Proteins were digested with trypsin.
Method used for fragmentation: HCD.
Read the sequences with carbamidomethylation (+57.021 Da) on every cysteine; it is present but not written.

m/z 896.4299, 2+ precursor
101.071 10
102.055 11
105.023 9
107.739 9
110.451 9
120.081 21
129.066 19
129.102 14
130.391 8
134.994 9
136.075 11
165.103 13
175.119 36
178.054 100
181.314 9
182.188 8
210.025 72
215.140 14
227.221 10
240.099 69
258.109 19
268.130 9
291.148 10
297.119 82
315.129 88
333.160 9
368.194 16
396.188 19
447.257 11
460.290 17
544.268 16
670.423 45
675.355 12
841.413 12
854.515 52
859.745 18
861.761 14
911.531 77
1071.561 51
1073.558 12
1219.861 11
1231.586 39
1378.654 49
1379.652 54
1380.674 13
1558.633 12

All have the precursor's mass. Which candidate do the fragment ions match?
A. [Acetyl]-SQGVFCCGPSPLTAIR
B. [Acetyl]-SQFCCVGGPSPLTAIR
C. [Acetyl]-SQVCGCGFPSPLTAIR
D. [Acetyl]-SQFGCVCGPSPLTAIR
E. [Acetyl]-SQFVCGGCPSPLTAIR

Select A ([Acetyl]-SQGVFCCGPSPLTAIR).

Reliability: very strong, 99%
Fragment ions:
315.129 → b3
297.119 → b3-H2O
911.531 → y9
240.099 → b2-H2O
1379.652 → y12 13C
854.515 → y8
1071.561 → y10
1378.654 → y12
670.423 → y6
1231.586 → y11
175.119 → y1
120.081 → immonium F
396.188 → b4-H2O
258.109 → b2
460.290 → y4
215.140 → int(LT)
102.055 → a1
101.071 → immonium Q